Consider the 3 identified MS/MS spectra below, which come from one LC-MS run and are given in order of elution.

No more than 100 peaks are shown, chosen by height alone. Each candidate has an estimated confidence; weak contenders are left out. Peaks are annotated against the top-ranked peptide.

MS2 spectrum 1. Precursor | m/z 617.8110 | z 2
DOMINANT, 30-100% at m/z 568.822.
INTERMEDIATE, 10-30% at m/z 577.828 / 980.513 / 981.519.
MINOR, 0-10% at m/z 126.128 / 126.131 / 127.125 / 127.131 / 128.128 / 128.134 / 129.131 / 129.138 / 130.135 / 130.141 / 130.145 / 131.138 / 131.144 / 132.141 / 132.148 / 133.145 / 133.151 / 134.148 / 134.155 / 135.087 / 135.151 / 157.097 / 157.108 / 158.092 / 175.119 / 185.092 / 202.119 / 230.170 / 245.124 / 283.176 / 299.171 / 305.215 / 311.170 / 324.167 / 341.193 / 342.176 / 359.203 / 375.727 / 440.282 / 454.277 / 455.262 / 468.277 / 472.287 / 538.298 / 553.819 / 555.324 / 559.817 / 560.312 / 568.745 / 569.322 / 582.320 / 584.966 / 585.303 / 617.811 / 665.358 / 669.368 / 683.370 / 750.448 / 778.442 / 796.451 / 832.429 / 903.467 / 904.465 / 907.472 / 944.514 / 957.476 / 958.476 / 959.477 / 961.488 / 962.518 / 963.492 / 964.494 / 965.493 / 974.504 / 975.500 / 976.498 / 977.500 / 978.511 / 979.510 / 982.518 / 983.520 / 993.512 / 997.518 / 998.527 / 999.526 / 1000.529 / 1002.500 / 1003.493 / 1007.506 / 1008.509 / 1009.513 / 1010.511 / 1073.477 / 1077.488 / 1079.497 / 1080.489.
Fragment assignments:
126.13  tag reporter
126.13  tag reporter
127.13  tag reporter
127.13  tag reporter
128.13  tag reporter
128.13  tag reporter
129.13  tag reporter
129.14  tag reporter
130.14  tag reporter
130.14  tag reporter
130.15  tag reporter
131.14  tag reporter
131.14  tag reporter
132.14  tag reporter
132.15  tag reporter
133.15  tag reporter
133.15  tag reporter
134.15  tag reporter
134.16  tag reporter
135.15  tag reporter
157.10  int. PS-CO
157.11  y1-H2O
158.09  y1-NH3
175.12  y1
185.09  int. PS
245.12  y2-NH3
305.22  tag ion
341.19  y3-H2O
342.18  y3-NH3
359.20  y3
440.28  a1
454.28  y4-H2O
455.26  y4-NH3
468.28  b1
472.29  y4
555.32  y5-H3PO4
568.82  precursor-H3PO4²⁺
569.32  precursor-H3PO4²⁺ 13C
582.32  b2
617.81  precursor²⁺
665.36  b3-H3PO4
669.37  y6-H3PO4
778.44  b4-H3PO4
962.52  b6-H3PO4
Leading candidate: [TMTpro]-YNT[Phospho]LPSR
Reliability: 0.99
Other possibilities: none found

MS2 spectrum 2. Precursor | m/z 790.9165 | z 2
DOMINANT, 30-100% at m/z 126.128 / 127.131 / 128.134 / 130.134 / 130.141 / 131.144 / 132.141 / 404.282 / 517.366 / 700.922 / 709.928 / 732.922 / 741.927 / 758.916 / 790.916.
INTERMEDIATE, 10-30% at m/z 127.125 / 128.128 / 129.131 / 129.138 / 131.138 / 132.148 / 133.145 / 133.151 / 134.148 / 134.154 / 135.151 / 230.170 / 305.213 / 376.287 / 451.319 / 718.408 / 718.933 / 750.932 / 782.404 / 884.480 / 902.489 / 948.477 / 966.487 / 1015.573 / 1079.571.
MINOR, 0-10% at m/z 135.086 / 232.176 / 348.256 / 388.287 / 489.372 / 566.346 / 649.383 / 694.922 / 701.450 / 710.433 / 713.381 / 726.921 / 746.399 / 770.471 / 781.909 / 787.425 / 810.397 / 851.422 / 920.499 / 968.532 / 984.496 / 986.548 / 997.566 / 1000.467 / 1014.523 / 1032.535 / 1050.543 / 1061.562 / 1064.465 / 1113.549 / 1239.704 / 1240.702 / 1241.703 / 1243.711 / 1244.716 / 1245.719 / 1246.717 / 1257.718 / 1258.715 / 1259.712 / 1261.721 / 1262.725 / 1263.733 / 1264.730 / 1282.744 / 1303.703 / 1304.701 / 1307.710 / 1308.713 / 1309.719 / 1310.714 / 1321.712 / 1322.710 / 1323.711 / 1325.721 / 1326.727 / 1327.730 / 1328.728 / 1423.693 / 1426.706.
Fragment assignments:
126.13  tag reporter
127.13  tag reporter
127.13  tag reporter
128.13  tag reporter
128.13  tag reporter
129.13  tag reporter
129.14  tag reporter
130.13  tag reporter
130.14  tag reporter
131.14  tag reporter
131.14  tag reporter
132.14  tag reporter
132.15  tag reporter
133.15  tag reporter
133.15  tag reporter
134.15  tag reporter
134.15  tag reporter
135.15  tag reporter
305.21  tag ion
376.29  a1
404.28  b1
451.32  y1
489.37  a2
517.37  b2
566.35  y2
649.38  y3-CH4SO
701.45  b4
713.38  y3
741.93  precursor-H3PO4²⁺
758.92  precursor-CH4SO²⁺
770.47  b5-H3PO4
781.91  precursor-H2O²⁺
782.40  precursor-NH3²⁺
790.92  precursor²⁺
966.49  y6-H3PO4
1000.47  y6-CH4SO
1032.54  b7-H3PO4
1064.47  y6
1079.57  y7-H3PO4
1113.55  y7-CH4SO
Leading candidate: [TMTpro]-VLPSS[Phospho]M[Oxidation]DK[TMTpro]
Reliability: 0.98
Other possibilities: none found

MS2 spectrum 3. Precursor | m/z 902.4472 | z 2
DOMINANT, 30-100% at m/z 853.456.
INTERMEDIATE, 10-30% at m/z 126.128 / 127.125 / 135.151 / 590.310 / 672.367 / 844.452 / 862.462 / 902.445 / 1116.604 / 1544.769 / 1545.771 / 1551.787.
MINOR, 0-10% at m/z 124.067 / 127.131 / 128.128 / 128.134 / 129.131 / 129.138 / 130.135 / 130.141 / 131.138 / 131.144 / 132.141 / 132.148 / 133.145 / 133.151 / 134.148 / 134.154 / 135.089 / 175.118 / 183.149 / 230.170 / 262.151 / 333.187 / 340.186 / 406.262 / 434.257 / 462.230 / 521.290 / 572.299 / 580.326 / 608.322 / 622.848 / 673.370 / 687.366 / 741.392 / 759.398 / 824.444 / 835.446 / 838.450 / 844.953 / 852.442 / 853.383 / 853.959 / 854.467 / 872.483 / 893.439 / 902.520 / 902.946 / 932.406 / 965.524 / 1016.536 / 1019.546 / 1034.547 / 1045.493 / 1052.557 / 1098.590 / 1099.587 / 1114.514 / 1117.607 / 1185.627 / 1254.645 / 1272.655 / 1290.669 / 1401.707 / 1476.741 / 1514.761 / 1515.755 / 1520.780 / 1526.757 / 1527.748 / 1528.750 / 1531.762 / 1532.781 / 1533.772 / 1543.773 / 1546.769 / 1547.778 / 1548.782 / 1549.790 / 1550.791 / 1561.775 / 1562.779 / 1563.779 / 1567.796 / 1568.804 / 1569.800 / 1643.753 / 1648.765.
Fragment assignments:
126.13  tag reporter
127.13  tag reporter
127.13  tag reporter
128.13  tag reporter
128.13  tag reporter
129.13  tag reporter
129.14  tag reporter
130.14  tag reporter
130.14  tag reporter
131.14  tag reporter
131.14  tag reporter
132.14  tag reporter
132.15  tag reporter
133.15  tag reporter
133.15  tag reporter
134.15  tag reporter
134.15  tag reporter
135.15  tag reporter
175.12  y1
262.15  y2
333.19  y3
340.19  int. PLE
406.26  a1
434.26  b1
462.23  y4
521.29  b2
590.31  b3-H3PO4
672.37  y6
673.37  y6 13C
687.37  b4-H3PO4
741.39  y7-H2O
759.40  y7
853.46  precursor-H3PO4²⁺
853.96  precursor-H3PO4²⁺ 13C
854.47  precursor-H3PO4²⁺ 13C2
872.48  y8
893.44  precursor-H2O²⁺
902.45  precursor²⁺
902.95  precursor²⁺ 13C
932.41  b5
1019.55  y9
1034.55  b7-H3PO4
1045.49  b6
1098.59  y10-H2O
1099.59  y10-H2O 13C
1114.51  b7-H2O
1116.60  y10
1117.61  y10 13C
1185.63  y11-H3PO4
1272.66  y12-H3PO4
Leading candidate: [TMTpro]-ESS[Phospho]PFLSPLEASR
Reliability: 0.99
Other possibilities: none found

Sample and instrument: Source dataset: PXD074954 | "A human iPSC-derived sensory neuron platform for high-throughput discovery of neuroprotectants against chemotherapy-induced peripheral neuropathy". The biological source of the sample is Homo sapiens. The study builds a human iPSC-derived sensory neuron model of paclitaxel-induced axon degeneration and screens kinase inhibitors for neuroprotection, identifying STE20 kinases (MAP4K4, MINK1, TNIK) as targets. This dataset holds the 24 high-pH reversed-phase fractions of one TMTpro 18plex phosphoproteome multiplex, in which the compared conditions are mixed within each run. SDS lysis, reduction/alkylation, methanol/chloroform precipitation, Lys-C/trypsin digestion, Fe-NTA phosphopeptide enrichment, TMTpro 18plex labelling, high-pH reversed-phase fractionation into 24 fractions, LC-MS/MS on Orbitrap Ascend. Experimental condition: run type: fraction series; extract: Fe-NTA phosphopeptide enrichment; fraction: 3. Digestion was done with trypsin. Acquisition details: instrument Orbitrap Ascend, fragmentation HCD.